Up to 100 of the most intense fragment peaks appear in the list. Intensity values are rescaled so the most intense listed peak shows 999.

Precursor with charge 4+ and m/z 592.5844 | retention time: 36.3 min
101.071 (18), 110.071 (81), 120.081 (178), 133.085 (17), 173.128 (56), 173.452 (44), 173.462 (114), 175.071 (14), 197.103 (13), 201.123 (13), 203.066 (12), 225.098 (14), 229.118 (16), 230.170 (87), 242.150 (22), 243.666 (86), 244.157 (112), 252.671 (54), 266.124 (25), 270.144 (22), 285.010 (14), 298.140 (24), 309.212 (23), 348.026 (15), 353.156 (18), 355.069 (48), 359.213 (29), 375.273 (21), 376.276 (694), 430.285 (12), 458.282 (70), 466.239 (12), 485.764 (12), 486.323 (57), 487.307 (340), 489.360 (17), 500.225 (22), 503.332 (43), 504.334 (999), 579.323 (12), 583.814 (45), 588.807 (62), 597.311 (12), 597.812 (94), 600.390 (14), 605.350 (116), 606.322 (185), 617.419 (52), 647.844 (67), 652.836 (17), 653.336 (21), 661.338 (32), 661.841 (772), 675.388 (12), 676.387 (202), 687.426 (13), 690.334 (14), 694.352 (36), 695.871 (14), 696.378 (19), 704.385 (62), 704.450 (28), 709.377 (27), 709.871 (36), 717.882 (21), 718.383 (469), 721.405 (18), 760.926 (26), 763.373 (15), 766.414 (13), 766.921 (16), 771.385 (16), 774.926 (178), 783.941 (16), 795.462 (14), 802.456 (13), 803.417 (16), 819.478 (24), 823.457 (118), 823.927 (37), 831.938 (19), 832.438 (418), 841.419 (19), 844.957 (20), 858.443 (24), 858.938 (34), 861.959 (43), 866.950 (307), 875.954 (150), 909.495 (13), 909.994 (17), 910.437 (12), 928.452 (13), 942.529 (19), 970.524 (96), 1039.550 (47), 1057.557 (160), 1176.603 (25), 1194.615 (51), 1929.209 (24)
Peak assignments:
y1 376.28
y2 504.33
y2^2+ 252.67
y3 617.42
y3^2+ 309.21
y4 704.45
y5 819.48
b1 359.21
b2 458.28
b3 605.35
b4 676.39
b5 823.46
b6 970.52
b7 1057.56
b8 1194.62
b8^2+ 597.81
b9^2+ 661.84
b10^2+ 718.38
b11^2+ 774.93
b12^2+ 832.44
b13^2+ 875.95
y2-18 486.32
y2-17 487.31
y2-17^2+ 244.16
y3-17 600.39
y4-17 687.43
y5-17 802.46
b7-18 1039.55
b8-18 1176.60
b8-18^2+ 588.81
b9-18^2+ 652.84
b10-18^2+ 709.38
b10-17^2+ 709.87
b11-17^2+ 766.41
b12-17^2+ 823.93
b13-18^2+ 866.95
a2 430.29
a5 795.46
a6 942.53
int SL-28 173.13
int DS-28 175.07
int SH-28 197.10
int SL 201.12
int DS 203.07
int SH 225.10
int LD 229.12
int QL 242.15
int HQ 266.12
int SHQ 353.16
int SHQL 466.24
int FSHQ 500.23
immonium Q 101.07
immonium H 110.07
immonium F 120.08
tag ion 230.17
b9-18^2+ M+1 653.34
b11-17^2+ M+1 766.92
Best match: [+229.1629]-EVFAFFSHQLLDSLQK[+229.1629]
How sure: 99%
PTMs: a TMT 6/10/11-plex tag on the N-terminus and a TMT 6/10/11-plex tag on K16 | Chemical formula: C106[13C]8H173N23[15N]2O29 | Calculated mass: 2366.3040 Da | Precursor mass error: +1.9 ppm | Bond coverage: 15 of 15 | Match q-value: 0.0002 | Protein match: Dynein axonemal heavy chain 8 (DNAH8, Q96JB1) | Organism: Homo sapiens | Observed mass: 2366.308 Da | Order not shown by the fragments: none

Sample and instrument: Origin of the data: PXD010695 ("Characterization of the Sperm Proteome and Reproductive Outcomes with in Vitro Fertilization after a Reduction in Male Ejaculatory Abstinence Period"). The sample was prepared from Homo sapiens. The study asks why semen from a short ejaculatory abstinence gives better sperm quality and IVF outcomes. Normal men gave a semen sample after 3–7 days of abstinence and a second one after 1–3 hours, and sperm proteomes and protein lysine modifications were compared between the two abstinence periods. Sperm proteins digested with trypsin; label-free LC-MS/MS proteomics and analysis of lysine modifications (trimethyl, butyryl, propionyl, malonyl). Sample conditions: material: sperm from semen; clinical group: normal. Digestion protease: trypsin. The peptide ions were fragmented by HCD; the mass spectrometer was Orbitrap Fusion.